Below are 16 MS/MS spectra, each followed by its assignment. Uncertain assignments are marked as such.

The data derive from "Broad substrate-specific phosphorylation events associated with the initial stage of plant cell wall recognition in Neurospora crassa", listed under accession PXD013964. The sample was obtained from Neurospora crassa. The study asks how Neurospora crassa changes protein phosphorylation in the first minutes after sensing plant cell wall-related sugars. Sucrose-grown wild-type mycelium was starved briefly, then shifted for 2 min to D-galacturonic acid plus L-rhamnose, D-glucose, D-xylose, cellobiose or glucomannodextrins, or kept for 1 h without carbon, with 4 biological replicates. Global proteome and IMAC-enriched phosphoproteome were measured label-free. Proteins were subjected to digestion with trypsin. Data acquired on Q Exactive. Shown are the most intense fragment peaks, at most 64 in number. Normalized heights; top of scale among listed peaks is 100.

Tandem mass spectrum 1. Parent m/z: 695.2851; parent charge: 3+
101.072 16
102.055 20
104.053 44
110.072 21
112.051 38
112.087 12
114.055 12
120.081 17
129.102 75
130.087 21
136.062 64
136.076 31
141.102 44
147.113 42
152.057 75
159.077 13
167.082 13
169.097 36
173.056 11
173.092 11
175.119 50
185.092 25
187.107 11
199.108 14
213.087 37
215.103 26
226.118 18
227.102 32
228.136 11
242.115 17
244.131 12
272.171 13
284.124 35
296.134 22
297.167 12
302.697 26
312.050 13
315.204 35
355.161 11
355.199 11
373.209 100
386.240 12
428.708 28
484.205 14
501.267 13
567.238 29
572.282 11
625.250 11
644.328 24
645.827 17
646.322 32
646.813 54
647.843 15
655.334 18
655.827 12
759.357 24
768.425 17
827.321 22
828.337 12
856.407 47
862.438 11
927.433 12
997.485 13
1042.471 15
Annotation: 147.11 = y1 +K | 373.21 = y3 +PE | 187.11 = y3 2+ | 644.33 = y6 +AAE | 759.36 = y7 +D | 856.41 = y8 +P | 428.71 = y8 2+ | 927.43 = y9 +A | 1042.47 = y10 +D | 173.09 = b2 +AT | 129.10 = y1-H2O | 130.09 = y1-NH3 | 355.20 = y3-H2O | 242.12 = b3-H3PO4 | 284.12 = int. DAP | 355.16 = int. APDA | 484.21 = int. PDAAE | 102.06 = immonium E | 104.05 = immonium M
Peptide: ATS[Phospho]EDVEMVDAPDAAEPEK (0.90) or AT[Phospho]SEDVEMVDAPDAAEPEK (0.10)
Modifications: phosphorylation on S3
Share of listed intensity explained: 35%
Bond coverage: 8 of 18
Source protein: Nucleolar protein 56 (NCU06943, Q7S0H3)
Species: Neurospora crassa

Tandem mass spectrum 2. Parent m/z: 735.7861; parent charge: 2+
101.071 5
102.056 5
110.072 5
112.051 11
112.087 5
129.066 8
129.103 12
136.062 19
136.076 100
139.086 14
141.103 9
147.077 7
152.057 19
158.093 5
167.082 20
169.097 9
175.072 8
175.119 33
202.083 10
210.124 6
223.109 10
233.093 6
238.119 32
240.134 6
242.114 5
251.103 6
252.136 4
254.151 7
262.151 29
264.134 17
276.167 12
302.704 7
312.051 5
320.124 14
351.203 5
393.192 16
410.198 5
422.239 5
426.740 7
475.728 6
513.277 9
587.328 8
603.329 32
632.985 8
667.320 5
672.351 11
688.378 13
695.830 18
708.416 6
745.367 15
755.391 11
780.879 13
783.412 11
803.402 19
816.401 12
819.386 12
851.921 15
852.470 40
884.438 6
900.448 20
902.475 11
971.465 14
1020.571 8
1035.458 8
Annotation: 175.12 = y1 +R | 262.15 = y2 +S | 393.19 = y3 +M | 603.33 = y5 +PL | 175.07 = b2 +SS | 158.09 = y1-NH3 | 672.35 = y6-H3PO4 | 819.39 = y7-H3PO4 | 410.20 = y7-H3PO4 2+ | 1035.46 = y9-H3PO4 | 320.12 = b3-H2O | 147.08 = a2 | 102.06 = immonium E | 112.09 = immonium R-NH3 | 136.08 = immonium Y
Peptide: SSYSEM[Oxidation]S[Phospho]PLMSR (0.99)
Modifications: oxidation on M6 and phosphorylation on S7
Share of listed intensity explained: 35%
Bond coverage: 5 of 11
Source protein: Nitrogen metabolite repression protein nmr (nmr, P23762)
Species: Neurospora crassa

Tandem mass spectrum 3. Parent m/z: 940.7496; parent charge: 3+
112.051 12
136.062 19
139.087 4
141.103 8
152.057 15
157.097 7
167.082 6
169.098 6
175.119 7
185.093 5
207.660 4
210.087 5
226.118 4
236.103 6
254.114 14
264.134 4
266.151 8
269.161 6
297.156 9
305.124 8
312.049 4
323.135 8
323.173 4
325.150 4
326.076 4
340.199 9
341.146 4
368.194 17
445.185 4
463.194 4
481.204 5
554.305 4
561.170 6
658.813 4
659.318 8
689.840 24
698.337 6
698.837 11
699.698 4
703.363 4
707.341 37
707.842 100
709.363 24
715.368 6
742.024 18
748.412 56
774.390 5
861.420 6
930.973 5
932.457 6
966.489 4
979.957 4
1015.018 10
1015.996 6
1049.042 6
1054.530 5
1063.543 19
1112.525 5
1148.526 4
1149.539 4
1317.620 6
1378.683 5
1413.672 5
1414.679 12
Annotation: 175.12 = y1 +R | 554.31 = y6 | 748.41 = y8 +PP | 1413.67 = y14 | 707.34 = y14 2+ | 979.96 = y21 2+ | 1112.53 = y24 2+ +PPA | 326.08 = b3 +ASS[Phospho] | 698.34 = y14-H2O 2+ | 930.97 = y21-H3PO4 2+ | 966.49 = y22-H3PO4 2+ | 1015.02 = y23-H3PO4 2+ | 1063.54 = y24-H3PO4 2+ | 325.15 = b4-H3PO4 | 226.12 = int. PAG | 266.15 = int. PPA | 323.17 = int. PPAG
Peptide: ASS[Phospho]PSSPPAGGSTGVSSARPSS[Phospho]PPPPGGAR (0.45) or AS[Phospho]SPSSPPAGGSTGVSSARPSS[Phospho]PPPPGGAR (0.10) or ASS[Phospho]PSSPPAGGSTGVSSARPS[Phospho]SPPPPGGAR (0.10)

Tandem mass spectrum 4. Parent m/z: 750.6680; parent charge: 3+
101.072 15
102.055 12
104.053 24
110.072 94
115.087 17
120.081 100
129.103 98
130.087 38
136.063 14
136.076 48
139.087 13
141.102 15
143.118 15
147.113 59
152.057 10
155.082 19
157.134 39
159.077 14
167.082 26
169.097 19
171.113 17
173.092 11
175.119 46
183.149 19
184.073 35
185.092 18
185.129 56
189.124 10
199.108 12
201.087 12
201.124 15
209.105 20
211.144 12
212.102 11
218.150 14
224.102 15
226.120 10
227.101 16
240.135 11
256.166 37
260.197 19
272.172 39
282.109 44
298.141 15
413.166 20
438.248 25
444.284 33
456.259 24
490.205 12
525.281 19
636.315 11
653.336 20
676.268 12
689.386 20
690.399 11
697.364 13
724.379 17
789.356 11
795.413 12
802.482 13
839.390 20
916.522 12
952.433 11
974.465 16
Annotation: 147.11 = y1 +K | 260.20 = y2 +L | 444.28 = y4 +PS | 689.39 = y7 +SAS | 802.48 = y8 +L | 916.52 = y9 +N | 129.10 = y1-H2O | 130.09 = y1-NH3 | 167.08 = b2-H3PO4 | 282.11 = b3-H3PO4 | 490.21 = b5-H3PO4 | 676.27 = b7-H3PO4 | 789.36 = b8-H3PO4 | 952.43 = b9-H3PO4 | 104.05 = immonium M | 110.07 = immonium H | 136.08 = immonium Y
Peptide: S[Phospho]PDAHADLYM[Oxidation]HNLSASPSLK (0.98)
Modifications: phosphorylation on S1 and oxidation on M10
Share of listed intensity explained: 37%
Bond coverage: 6 of 19
Source protein: HAD-superfamily hydrolase (cut-1, V5IM63)
Species: Neurospora crassa

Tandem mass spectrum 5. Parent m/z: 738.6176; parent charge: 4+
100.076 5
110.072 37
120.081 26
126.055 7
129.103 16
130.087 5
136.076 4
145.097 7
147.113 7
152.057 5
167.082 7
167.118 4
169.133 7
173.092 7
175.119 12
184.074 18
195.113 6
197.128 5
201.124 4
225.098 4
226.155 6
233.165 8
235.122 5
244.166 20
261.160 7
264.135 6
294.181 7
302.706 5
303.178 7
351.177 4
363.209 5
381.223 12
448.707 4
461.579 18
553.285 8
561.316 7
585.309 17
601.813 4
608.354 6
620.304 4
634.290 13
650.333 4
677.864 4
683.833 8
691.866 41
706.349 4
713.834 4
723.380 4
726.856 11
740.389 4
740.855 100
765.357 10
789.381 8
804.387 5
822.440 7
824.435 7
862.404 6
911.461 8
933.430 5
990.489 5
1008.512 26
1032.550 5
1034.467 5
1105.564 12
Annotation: 147.11 = y1 +K | 244.17 = y2 +P | 381.22 = y3 +H | 608.35 = y5 +NI | 723.38 = y6 +D | 824.44 = y7 +T | 911.46 = y8 +S | 1008.51 = y9 +P | 1105.56 = y10 +P | 553.29 = y10 2+ | 601.81 = y11 2+ +P | 650.33 = y12 2+ +P | 173.09 = b2 +AT | 129.10 = y1-H2O | 130.09 = y1-NH3 | 226.16 = y2-H2O | 706.35 = y6-NH3 | 145.10 = a2 | 294.18 = int. PPV | 351.18 = int. HVN | 561.32 = int. PLHVN | 110.07 = immonium H | 120.08 = immonium F
Peptide: ATPPVSFGPAS[Phospho]PLHVNPPPPSTDNIHPK (0.65) or ATPPVS[Phospho]FGPASPLHVNPPPPSTDNIHPK (0.20) or AT[Phospho]PPVSFGPASPLHVNPPPPSTDNIHPK (0.05)
Source protein: DUF292 domain-containing protein (NCU07991, Q7SAP9)
Species: Neurospora crassa

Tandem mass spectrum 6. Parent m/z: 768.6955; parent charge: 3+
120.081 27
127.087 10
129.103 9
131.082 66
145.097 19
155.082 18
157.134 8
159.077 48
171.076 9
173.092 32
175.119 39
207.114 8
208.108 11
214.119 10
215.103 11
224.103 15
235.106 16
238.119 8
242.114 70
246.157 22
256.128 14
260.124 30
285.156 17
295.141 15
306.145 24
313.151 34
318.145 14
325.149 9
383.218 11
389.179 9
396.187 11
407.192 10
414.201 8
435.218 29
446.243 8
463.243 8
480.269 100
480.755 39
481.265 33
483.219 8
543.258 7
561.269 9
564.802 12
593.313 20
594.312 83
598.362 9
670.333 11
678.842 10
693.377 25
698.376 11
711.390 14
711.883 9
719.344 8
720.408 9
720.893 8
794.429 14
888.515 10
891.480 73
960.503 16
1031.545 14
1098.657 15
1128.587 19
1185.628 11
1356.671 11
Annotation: 175.12 = y1 +R | 246.16 = y2 +A | 383.22 = y3 +H | 480.27 = y4 +P | 594.31 = y5 +N | 693.38 = y6 +V | 794.43 = y7 +T | 891.48 = y8 +P | 446.24 = y8 2+ | 159.08 = b2 +SA | 260.12 = b3 +T | 463.24 = y4-NH3 | 960.50 = y9-H3PO4 | 480.76 = y9-H3PO4 2+ | 1031.55 = y10-H3PO4 | 1128.59 = y11-H3PO4 | 564.80 = y11-H3PO4 2+ | 1185.63 = y12-H3PO4 | 593.31 = y12-H3PO4 2+ | 1356.67 = y14-H3PO4 | 678.84 = y14-H3PO4 2+ | 242.11 = b3-H2O | 313.15 = b4-H2O | 414.20 = b5-H2O | 719.34 = b8-H2O | 131.08 = a2 | 127.09 = int. GP-CO | 145.10 = int. AT-CO | 155.08 = int. GP | 173.09 = int. AT | 207.11 = int. SF-CO | 214.12 = int. VN | 235.11 = int. SF | 285.16 = int. IGN | 306.15 = int. SFA | 407.19 = int. ATSF | 120.08 = immonium F
Peptide: SATATSFAIGNGPAS[Phospho]PTVNPHAR (0.99)
Modifications: phosphorylation on S15
Share of listed intensity explained: 75%
Bond coverage: 10 of 22
Source protein: Uncharacterized protein (NCU07238, Q7RWA8)
Species: Neurospora crassa

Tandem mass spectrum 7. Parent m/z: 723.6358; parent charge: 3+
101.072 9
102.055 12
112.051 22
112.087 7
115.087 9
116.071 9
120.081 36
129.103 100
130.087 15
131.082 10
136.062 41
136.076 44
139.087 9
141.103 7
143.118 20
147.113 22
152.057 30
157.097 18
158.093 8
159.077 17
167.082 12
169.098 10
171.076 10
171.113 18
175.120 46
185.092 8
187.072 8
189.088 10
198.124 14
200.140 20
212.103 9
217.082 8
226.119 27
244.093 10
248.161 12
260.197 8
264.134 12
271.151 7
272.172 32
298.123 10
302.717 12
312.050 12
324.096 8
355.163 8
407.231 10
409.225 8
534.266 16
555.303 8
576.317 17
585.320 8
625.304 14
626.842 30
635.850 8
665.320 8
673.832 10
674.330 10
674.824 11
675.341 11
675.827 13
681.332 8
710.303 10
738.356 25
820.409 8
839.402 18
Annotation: 175.12 = y1 +R | 534.27 = y5 | 681.33 = y6 +F | 738.36 = y7 +G | 839.40 = y8 +T | 157.10 = b2 +GV | 158.09 = y1-NH3 | 139.09 = b2-H2O | 226.12 = b3-H2O | 129.10 = a2 | 244.09 = int. GGE | 102.06 = immonium E | 112.09 = immonium R-NH3 | 120.08 = immonium F | 136.08 = immonium Y
Peptide: GVSTGGEYPSS[Phospho]PMTGFSNTGR (0.50) or GVSTGGEYPS[Phospho]SPMTGFSNTGR (0.20) or GVS[Phospho]TGGEYPSSPMTGFSNTGR (0.15) or GVSTGGEY[Phospho]PSSPMTGFSNTGR (0.05)
Source protein: PhoD-like phosphatase domain-containing protein (NCU03220, V5IQP6)
Species: Neurospora crassa

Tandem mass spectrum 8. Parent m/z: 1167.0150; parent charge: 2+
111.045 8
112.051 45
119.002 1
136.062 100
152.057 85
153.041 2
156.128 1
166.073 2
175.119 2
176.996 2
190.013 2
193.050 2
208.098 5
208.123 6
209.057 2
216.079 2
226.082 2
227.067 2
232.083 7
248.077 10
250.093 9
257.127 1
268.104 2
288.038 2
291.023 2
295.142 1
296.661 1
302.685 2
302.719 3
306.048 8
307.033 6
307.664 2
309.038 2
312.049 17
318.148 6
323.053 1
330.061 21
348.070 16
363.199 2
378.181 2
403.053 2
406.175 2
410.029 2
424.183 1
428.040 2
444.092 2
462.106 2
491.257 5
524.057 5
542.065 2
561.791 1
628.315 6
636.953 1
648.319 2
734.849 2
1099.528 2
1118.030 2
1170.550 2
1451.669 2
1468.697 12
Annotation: 175.12 = y1 +R | 363.20 = y3 +TS | 491.26 = y4 +Q | 628.32 = y5 +H | 1099.53 = y9 | 1170.55 = y10 +A | 1468.70 = y13 +PNS | 734.85 = y13 2+ | 257.13 = b3 +AQG | 1451.67 = y13-NH3 | 424.18 = b5-NH3 | 1118.03 = parent-H3PO4 2+
Peptide: AQGPSATAT[Phospho]PNSASQQQHQTSR (0.55) or AQGPSAT[Phospho]ATPNSASQQQHQTSR (0.25) or AQGPS[Phospho]ATATPNSASQQQHQTSR (0.05)
Source protein: RNA polymerase II degradation factor 1 (NCU07282, Q7S985)
Species: Neurospora crassa

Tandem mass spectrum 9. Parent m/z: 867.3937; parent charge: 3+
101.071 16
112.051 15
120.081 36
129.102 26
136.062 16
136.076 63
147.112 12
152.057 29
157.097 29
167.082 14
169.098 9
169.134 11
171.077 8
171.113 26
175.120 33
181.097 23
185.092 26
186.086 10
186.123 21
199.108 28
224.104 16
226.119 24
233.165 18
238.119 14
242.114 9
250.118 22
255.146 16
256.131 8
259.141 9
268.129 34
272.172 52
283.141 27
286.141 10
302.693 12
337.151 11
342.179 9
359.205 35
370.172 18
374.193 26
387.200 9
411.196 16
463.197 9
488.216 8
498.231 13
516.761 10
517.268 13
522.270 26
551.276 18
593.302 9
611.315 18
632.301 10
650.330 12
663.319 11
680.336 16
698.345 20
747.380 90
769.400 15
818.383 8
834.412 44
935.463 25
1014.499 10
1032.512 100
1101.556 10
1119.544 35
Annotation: 175.12 = y1 +R | 272.17 = y2 +P | 359.21 = y3 +S | 522.27 = y4 +Y | 650.33 = y5 +Q | 747.38 = y6 +P | 374.19 = y6 2+ | 834.41 = y7 +S | 935.46 = y8 +T | 1032.51 = y9 +P | 516.76 = y9 2+ | 1119.54 = y10 +S | 185.09 = b2 +SP | 242.11 = b3 +G | 370.17 = b4 +Q | 498.23 = b5 +Q | 611.32 = b6 +L | 698.35 = b7 +S | 255.15 = y2-NH3 | 342.18 = y3-NH3 | 1014.50 = y9-H2O | 551.28 = y10-H2O 2+ | 167.08 = b2-H2O | 224.10 = b3-H2O | 593.30 = b6-H2O | 680.34 = b7-H2O | 157.10 = a2 | 171.11 = int. PT-CO | 181.10 = int. PT-H2O | 186.09 = int. GQ | 199.11 = int. PT | 226.12 = int. PQ | 238.12 = int. PTG-H2O | 256.13 = int. PTG | 268.13 = int. SPT-H2O | 283.14 = int. PGQ | 286.14 = int. SPT | 411.20 = int. PGQQ | 101.07 = immonium Q | 136.08 = immonium Y
Peptide: SPGQQLSPTS[Phospho]PTGYSPTSPQYSPR (0.70) or SPGQQLSPTSPT[Phospho]GYSPTSPQYSPR (0.10) or SPGQQLSPT[Phospho]SPTGYSPTSPQYSPR (0.10) or SPGQQLS[Phospho]PTSPTGYSPTSPQYSPR (0.05)
Source protein: DNA-directed RNA polymerase subunit (NCU02103, Q7SDN0)
Species: Neurospora crassa

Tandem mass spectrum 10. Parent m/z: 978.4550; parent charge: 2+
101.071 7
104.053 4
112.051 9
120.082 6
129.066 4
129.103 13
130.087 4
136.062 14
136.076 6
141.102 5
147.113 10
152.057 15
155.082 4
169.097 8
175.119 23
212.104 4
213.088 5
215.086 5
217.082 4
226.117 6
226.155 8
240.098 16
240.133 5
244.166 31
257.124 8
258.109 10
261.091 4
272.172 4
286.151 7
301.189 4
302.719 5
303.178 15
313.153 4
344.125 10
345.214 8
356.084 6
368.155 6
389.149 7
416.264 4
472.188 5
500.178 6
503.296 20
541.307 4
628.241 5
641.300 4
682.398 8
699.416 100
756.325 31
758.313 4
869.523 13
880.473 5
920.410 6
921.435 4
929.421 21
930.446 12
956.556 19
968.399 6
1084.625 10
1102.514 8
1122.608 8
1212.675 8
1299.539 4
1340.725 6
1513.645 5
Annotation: 175.12 = y1 +R | 303.18 = y2 +Q | 416.26 = y3 +I | 503.30 = y4 +S | 699.42 = y6 +PV | 869.52 = y8 +GI | 956.56 = y9 +S | 1084.63 = y10 +Q | 1212.68 = y11 +Q | 1340.73 = y12 +Q | 356.08 = b3 +S[Phospho]ST | 286.15 = y2-NH3 | 682.40 = y6-NH3 | 258.11 = b3-H3PO4 | 389.15 = b4-H3PO4 | 257.12 = int. QQ | 261.09 = int. ME | 101.07 = immonium Q | 104.05 = immonium M
Peptide: S[Phospho]STMEQQQSGIPVSIQR (0.30) or SST[Phospho]MEQQQSGIPVSIQR (0.30) or SS[Phospho]TMEQQQSGIPVSIQR (0.25)
Source protein: Protein kinase Yak1 (prk-2, Q7SBT7)
Species: Neurospora crassa

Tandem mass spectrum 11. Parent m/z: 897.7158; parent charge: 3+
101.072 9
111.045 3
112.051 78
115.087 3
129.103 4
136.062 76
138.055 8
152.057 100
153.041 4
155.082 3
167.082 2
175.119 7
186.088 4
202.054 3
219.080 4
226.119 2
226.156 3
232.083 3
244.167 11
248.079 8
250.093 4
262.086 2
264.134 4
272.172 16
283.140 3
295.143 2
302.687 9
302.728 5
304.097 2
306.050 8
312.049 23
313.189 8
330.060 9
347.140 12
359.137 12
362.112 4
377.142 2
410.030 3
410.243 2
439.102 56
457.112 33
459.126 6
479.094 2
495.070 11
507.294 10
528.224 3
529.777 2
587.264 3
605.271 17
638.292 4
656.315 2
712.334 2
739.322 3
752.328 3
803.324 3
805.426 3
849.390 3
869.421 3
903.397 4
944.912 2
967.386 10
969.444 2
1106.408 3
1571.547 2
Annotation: 244.17 = y2 +PK | 605.27 = y5 +PPS[Phospho] | 967.39 = y8 +TNM[Oxidation] | 944.91 = y19 2+ | 219.08 = b2 +AM[Oxidation] | 347.14 = b3 +Q | 803.32 = b9 | 129.10 = y1-H2O | 226.16 = y2-H2O | 313.19 = y3-H3PO4 | 410.24 = y4-H3PO4 | 507.29 = y5-H3PO4 | 587.26 = y5-H2O | 869.42 = y8-H3PO4 | 903.40 = y8-CH4SO | 155.08 = b2-CH4SO | 283.14 = b3-CH4SO | 528.22 = b6-CH4SO | 739.32 = b9-CH4SO | 101.07 = immonium Q
Peptide: AM[Oxidation]QMGGPGGPPGGGSGQGQVTNM[Oxidation]PPS[Phospho]PK (0.90)
Modifications: oxidation on M2, oxidation on M23 and phosphorylation on S26
Share of listed intensity explained: 18%
Bond coverage: 6 of 27
Source protein: Uncharacterized protein (NCU02272, Q7S594)
Species: Neurospora crassa

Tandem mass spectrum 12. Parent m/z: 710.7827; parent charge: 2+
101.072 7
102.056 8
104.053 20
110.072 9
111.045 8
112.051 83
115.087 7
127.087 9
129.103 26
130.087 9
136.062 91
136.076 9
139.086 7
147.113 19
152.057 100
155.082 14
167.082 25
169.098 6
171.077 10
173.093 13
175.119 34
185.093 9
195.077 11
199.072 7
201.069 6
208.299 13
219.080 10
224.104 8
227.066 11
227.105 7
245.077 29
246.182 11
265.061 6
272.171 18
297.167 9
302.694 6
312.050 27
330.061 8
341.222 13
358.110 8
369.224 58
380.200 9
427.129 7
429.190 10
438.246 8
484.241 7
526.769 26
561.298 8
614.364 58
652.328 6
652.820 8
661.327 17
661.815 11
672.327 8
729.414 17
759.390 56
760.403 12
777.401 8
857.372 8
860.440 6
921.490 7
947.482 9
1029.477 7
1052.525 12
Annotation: 175.12 = y1 +R | 272.17 = y2 +P | 369.22 = y3 +P | 857.37 = y7 | 429.19 = y7 2+ | 245.08 = b2 +ED | 438.25 = y4-H3PO4 | 759.39 = y7-H3PO4 | 380.20 = y7-H3PO4 2+ | 860.44 = y8-H3PO4 | 947.48 = y9-H3PO4 | 227.07 = b2-H2O | 358.11 = b3-H2O | 102.06 = a1 | 104.05 = immonium M | 110.07 = immonium H
Peptide: EDMSTPSHS[Phospho]PPR (0.90) or EDMSTPS[Phospho]HSPPR (0.10)
Modifications: phosphorylation on S9
Share of listed intensity explained: 27%
Bond coverage: 5 of 11
Source protein: M protein, serotype 2.1 (NCU08962, Q7S7F2)
Species: Neurospora crassa

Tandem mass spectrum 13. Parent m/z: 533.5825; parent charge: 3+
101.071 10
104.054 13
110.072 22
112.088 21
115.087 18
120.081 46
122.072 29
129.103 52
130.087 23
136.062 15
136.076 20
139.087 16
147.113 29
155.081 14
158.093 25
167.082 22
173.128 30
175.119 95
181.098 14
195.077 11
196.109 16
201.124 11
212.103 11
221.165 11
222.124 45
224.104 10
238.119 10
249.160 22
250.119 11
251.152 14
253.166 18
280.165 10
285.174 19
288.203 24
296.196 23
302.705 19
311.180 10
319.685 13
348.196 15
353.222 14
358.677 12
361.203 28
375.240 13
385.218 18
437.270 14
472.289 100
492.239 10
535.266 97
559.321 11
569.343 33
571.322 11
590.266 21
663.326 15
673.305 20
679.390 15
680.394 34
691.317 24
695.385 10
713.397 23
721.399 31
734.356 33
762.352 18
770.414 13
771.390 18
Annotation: 175.12 = y1 +R | 288.20 = y2 +I | 375.24 = y3 +S | 472.29 = y4 +P | 569.34 = y5 +P | 285.17 = y5 2+ | 590.27 = b6 | 691.32 = b7 +T | 762.35 = b8 +A | 158.09 = y1-NH3 | 319.69 = y6-H3PO4 2+ | 673.31 = b7-H2O | 663.33 = a7 | 734.36 = a8 | 112.09 = immonium R-NH3 | 120.08 = immonium F
Peptide: FRDGGGTATS[Phospho]PPSIR (0.95)
Modifications: phosphorylation on S10
Share of listed intensity explained: 35%
Bond coverage: 8 of 14
Source protein: CCCH zinc finger and SMR domain-containing protein (NCU07418, Q7S1F5)
Species: Neurospora crassa

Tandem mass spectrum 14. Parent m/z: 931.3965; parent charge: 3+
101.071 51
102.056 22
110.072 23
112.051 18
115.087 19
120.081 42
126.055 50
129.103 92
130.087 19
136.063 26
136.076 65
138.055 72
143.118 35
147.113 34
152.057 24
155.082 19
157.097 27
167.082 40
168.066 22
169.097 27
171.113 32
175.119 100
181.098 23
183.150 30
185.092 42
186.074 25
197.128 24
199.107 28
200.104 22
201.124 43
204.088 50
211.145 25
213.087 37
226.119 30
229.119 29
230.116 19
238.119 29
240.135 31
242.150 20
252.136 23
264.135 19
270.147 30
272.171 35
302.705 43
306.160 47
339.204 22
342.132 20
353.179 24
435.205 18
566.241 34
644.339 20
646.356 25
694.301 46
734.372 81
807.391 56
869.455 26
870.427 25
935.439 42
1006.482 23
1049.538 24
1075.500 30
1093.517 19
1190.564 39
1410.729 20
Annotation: 175.12 = y1 +R | 306.16 = y2 +M | 435.21 = y3 +E | 566.24 = y4 +M | 694.30 = y5 +Q | 807.39 = y6 +L | 935.44 = y7 +Q | 1006.48 = y8 +A | 1093.52 = y9 +S | 1190.56 = y10 +P | 171.11 = b2 +GI | 1075.50 = y9-H2O | 143.12 = a2 | 252.14 = int. PAT-H2O | 270.15 = int. PAT | 342.13 = int. EDP | 101.07 = immonium Q | 102.06 = immonium E
Peptide: GILS[Phospho]AS[Phospho]PPATTSDEDPSAQLQMEMR (0.35) or GILSAS[Phospho]PPATTS[Phospho]DEDPSAQLQMEMR (0.20) or GILSAS[Phospho]PPAT[Phospho]TSDEDPSAQLQMEMR (0.15) or GILSAS[Phospho]PPATT[Phospho]SDEDPSAQLQMEMR (0.10)

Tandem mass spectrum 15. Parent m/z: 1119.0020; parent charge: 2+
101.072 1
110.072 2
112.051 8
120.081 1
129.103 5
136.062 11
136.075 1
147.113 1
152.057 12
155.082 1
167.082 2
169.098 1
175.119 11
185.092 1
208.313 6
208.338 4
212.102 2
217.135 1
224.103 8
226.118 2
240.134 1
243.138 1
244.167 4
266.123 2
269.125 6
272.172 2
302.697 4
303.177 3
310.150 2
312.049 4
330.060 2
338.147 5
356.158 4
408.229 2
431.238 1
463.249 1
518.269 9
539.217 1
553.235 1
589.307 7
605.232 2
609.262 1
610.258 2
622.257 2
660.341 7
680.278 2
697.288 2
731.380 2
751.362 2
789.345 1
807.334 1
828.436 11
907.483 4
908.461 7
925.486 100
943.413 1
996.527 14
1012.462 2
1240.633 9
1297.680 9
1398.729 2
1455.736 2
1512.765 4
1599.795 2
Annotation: 175.12 = y1 +R | 303.18 = y2 +Q | 431.24 = y3 +Q | 518.27 = y4 +S | 589.31 = y5 +A | 660.34 = y6 +A | 731.38 = y7 +A | 828.44 = y8 +P | 925.49 = y9 +P | 996.53 = y10 +A | 1240.63 = y12 +PF | 1297.68 = y13 +G | 1398.73 = y14 +T | 1455.74 = y15 +G | 1512.77 = y16 +G | 1599.80 = y17 +S | 907.48 = y9-H2O | 908.46 = y9-NH3 | 185.09 = b2-H3PO4 | 155.08 = int. PG | 169.10 = int. AP | 240.13 = int. PAA | 269.13 = int. PGN | 356.16 = int. SPGN | 101.07 = immonium Q | 120.08 = immonium F
Peptide: TT[Phospho]SPGNSGGTGPFAPPAAASQQR (0.40) or TTS[Phospho]PGNSGGTGPFAPPAAASQQR (0.30) or T[Phospho]TSPGNSGGTGPFAPPAAASQQR (0.25)
Source protein: Mso1 N-terminal domain-containing protein (NCU04151, Q1K7K8)
Species: Neurospora crassa

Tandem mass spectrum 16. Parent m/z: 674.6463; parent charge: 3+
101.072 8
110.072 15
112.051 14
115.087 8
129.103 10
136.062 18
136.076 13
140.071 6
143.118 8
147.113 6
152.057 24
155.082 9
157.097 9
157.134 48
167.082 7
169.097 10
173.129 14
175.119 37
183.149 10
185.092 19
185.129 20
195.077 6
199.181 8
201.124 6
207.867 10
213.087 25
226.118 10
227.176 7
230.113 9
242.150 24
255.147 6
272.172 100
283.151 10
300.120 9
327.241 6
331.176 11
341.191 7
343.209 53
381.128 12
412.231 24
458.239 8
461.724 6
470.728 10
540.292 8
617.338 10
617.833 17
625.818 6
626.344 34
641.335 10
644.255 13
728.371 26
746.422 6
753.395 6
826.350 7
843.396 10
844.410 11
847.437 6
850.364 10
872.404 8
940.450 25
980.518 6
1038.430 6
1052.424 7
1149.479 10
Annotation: 175.12 = y1 +R | 272.17 = y2 +P | 826.35 = y7 | 1038.43 = y9 +PD | 185.13 = b2 +AI | 242.15 = b3 +G | 255.15 = y2-NH3 | 341.19 = y3-H3PO4 | 412.23 = y4-H3PO4 | 540.29 = y5-H3PO4 | 641.34 = y6-H3PO4 | 728.37 = y7-H3PO4 | 843.40 = y8-H3PO4 | 940.45 = y9-H3PO4 | 470.73 = y9-H3PO4 2+ | 753.40 = b9-H2O | 157.13 = a2 | 185.09 = int. PD-CO | 213.09 = int. PD | 230.11 = int. TQ | 300.12 = int. PDS | 101.07 = immonium Q
Peptide: AIGLTGNGSVNPDSTQAS[Phospho]PR (0.99)
Modifications: phosphorylation on S18
Share of listed intensity explained: 48%
Bond coverage: 6 of 19
Source protein: Lysophospholipase nte1 (nte1, Q7S8J1)
Species: Neurospora crassa